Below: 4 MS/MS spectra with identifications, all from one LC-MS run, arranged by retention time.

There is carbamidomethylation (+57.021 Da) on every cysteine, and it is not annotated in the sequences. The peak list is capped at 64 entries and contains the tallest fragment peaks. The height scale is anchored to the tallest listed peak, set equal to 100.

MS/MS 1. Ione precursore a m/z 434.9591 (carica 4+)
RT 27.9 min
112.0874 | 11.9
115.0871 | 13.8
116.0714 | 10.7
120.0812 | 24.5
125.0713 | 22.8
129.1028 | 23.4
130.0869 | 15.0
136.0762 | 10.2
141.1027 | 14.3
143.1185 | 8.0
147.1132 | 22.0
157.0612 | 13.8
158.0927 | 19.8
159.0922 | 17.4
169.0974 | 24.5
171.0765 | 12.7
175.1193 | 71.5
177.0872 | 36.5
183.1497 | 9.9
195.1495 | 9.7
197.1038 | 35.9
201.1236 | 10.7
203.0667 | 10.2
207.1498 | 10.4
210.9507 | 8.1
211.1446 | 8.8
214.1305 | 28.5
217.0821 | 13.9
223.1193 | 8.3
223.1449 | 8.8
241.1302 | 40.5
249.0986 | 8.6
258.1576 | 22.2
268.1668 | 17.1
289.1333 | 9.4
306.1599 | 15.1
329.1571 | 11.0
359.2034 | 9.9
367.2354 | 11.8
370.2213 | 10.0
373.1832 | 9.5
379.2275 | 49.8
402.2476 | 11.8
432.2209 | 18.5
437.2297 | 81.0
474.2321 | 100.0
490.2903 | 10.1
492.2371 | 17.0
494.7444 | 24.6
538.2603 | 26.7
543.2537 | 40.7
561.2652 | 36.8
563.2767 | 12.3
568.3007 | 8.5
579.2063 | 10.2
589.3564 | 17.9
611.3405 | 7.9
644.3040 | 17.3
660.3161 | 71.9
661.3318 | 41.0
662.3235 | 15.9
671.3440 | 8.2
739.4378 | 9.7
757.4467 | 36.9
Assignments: 175.12 is y1; 306.16 is y2; 492.24 is y3; 563.28 is y4; 437.23 is y7^2; 494.74 is y8^2; 538.26 is y9^2; 258.16 is b2; 359.20 is b3; 474.23 is b4; 561.27 is b5; 158.09 is y1-17; 289.13 is y2-17; 241.13 is b2-17; 543.25 is b5-18; 644.30 is b6-18; 141.10 is int PA-28; 169.10 is int PA; 203.07 is int DS; 214.13 is int GR; 217.08 is int TD; 329.16 is int DGR; 373.18 is int RTD; 112.09 is immonium R-17; 159.09 is immonium W
Peptide: TRTDSTSDGRPAWMR
P(correct): 0.99
Calculated mass: 1735.8060 Da
Protein match: Cytoplasmic dynein 1 heavy chain 1 (DYNC1H1, Q14204)
Observed mass: 1735.807 Da

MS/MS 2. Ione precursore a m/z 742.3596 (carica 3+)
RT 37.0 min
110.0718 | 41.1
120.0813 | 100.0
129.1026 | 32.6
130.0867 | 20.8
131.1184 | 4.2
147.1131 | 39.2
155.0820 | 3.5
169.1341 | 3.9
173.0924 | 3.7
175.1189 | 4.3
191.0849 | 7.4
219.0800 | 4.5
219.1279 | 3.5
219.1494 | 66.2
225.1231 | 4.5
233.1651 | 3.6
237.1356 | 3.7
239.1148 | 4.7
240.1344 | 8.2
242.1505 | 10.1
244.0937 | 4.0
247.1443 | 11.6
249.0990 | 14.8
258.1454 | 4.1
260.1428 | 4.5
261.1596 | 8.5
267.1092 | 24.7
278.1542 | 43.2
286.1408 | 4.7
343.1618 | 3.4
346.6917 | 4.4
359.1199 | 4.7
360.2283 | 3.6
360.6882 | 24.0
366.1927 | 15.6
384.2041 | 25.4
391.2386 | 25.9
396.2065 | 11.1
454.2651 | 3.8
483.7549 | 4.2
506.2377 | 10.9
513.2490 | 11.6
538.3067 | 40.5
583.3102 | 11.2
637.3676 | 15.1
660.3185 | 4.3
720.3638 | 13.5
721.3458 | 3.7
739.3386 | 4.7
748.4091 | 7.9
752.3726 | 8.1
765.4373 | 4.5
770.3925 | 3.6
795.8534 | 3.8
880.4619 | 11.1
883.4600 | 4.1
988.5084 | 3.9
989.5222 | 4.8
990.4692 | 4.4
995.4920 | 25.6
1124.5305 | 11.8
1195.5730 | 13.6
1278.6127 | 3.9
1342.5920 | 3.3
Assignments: 147.11 is y1; 278.15 is y2; 391.24 is y3; 538.31 is y4; 637.37 is y5; 765.44 is y6; 880.46 is y7; 995.49 is y8; 1124.53 is y9; 1195.57 is y10; 1342.59 is y11; 660.32 is y16^3; 247.14 is b2; 384.20 is b3; 513.25 is b4; 770.39 is b6; 883.46 is b7; 129.10 is y1-18; 130.09 is y1-17; 260.14 is y2-18; 748.41 is y6-17; 1278.61 is y11-64; 366.19 is b3-18; 752.37 is b6-18; 219.15 is a2; 191.08 is int M(ox)A-28; 219.08 is int M(ox)A; 233.17 is int FL-28; 237.14 is int VH; 239.11 is int HE-28; 240.13 is int EK-18; 244.09 is int DQ; 249.10 is int HE-18; 258.15 is int EK; 261.16 is int FL; 267.11 is int HE; 343.16 is int DQV; 359.12 is int DDQ; 360.23 is int VFL; 110.07 is immonium H; 120.08 is immonium F
Peptide: FVHEKEIM(ox)AEDDQVFLMK
P(correct): 0.99
Calculated mass: 2224.0544 Da
Protein match: Cytoplasmic dynein 1 light intermediate chain 1 (DYNC1LI1, Q9Y6G9)
Observed mass: 2224.057 Da

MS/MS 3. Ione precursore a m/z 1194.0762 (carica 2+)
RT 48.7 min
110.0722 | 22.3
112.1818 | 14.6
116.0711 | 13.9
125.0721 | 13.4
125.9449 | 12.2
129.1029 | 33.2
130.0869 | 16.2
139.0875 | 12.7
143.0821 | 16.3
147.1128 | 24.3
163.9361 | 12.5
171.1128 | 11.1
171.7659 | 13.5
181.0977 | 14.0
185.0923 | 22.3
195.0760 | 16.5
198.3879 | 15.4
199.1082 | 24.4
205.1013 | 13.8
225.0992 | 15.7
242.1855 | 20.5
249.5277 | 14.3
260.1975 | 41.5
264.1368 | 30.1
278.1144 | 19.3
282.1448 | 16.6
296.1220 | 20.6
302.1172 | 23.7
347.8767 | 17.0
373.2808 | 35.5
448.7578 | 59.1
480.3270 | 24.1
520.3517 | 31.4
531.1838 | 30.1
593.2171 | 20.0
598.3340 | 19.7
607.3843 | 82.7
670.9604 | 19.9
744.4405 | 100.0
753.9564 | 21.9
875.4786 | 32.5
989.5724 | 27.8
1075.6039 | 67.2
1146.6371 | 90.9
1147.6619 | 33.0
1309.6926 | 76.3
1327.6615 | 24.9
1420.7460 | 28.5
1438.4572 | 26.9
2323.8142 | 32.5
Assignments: 147.11 is y1; 260.20 is y2; 373.28 is y3; 520.35 is y4; 607.38 is y5; 744.44 is y6; 875.48 is y7; 1075.60 is y9; 1146.64 is y10; 1309.69 is y11; 129.10 is y1-18; 130.09 is y1-17; 242.19 is y2-18; 1420.75 is y12-17; 302.12 is b3-18; 531.18 is b5-18; 171.11 is int PT-28; 181.10 is int PT-18; 199.11 is int PT; 225.10 is int HS; 110.07 is immonium H
Peptide: STMDNPTTTQYASLMHSFILK with an M+1 precursor
P(correct): 0.90
Calculated mass: 2385.1345 Da
Protein match: Dynein light chain roadblock-type 1 (DYNLRB1, Q9NP97)
Observed mass: 2386.138 Da (M+1 peak)

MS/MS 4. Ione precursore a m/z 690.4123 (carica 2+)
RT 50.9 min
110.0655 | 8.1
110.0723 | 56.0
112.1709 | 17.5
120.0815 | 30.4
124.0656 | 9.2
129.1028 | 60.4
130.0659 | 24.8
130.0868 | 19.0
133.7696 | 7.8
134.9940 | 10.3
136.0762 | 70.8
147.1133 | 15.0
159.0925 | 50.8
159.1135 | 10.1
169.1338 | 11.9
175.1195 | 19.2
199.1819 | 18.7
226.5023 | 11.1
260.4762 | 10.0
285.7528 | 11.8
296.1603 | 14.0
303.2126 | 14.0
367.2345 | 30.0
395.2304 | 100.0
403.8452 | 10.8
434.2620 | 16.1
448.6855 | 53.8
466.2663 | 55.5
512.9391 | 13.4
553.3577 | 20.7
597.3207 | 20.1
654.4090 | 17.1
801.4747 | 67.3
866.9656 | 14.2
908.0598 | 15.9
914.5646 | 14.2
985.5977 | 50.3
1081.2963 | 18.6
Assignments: 147.11 is y1; 303.21 is y2; 553.36 is y4; 654.41 is y5; 801.47 is y6; 914.56 is y7; 985.60 is y8; 296.16 is b3; 395.23 is b4; 466.27 is b5; 129.10 is y1-18; 130.09 is y1-17; 367.23 is a4; 110.07 is immonium H; 120.08 is immonium F
Peptide: (pyro)-QALVAIFTHLRK
P(correct): 0.99
Calculated mass: 1378.8085 Da
Protein match: Cytoplasmic dynein 1 heavy chain 1 (DYNC1H1, Q14204)
Observed mass: 1378.810 Da

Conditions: organism=Homo sapiens. The protein sample was treated with trypsin for digestion. Fragmentation: HCD.